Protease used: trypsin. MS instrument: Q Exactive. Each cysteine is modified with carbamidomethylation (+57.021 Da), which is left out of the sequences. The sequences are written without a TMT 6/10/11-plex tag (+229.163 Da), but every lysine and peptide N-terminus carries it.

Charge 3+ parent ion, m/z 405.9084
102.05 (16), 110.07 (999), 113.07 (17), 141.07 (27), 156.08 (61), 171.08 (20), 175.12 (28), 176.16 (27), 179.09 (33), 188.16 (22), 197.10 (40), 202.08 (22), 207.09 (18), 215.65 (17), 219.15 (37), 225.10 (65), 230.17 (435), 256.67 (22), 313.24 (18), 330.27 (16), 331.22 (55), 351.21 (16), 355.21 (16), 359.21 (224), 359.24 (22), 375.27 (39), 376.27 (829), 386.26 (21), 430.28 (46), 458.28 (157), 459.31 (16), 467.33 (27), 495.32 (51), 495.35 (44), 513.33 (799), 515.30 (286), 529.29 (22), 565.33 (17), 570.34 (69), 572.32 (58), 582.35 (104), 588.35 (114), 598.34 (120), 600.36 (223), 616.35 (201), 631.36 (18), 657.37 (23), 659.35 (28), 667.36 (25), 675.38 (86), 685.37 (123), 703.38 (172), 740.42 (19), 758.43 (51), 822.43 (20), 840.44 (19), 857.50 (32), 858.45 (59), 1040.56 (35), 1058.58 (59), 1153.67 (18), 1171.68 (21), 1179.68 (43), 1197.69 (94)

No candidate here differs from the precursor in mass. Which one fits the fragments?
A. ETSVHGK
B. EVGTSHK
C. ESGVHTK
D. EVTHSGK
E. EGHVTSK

Candidate B: EVGTSHK.

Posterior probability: 0.99
What each peak is: 102.05 -> imm E, 110.07 -> imm H, 197.10 -> internal SH-CO, 207.09 -> internal SH-H2O, 225.10 -> internal SH, 230.17 -> whole tag, 331.22 -> a1+, 351.21 -> y4++, 359.21 -> b1+, 359.24 -> y1-NH3+, 376.27 -> y1+, 430.28 -> a2+, 458.28 -> b2+, 495.32 -> y2-H2O+, 513.33 -> y2+, 515.30 -> b3+, 582.35 -> y3-H2O+, 588.35 -> a4+, 598.34 -> b4-H2O+, 600.36 -> y3+, 616.35 -> b4+, 675.38 -> a5+, 685.37 -> b5-H2O+, 703.38 -> b5+, 740.42 -> y5-H2O+, 758.43 -> y5+, 822.43 -> b6-H2O+, 840.44 -> b6+, 857.50 -> y6+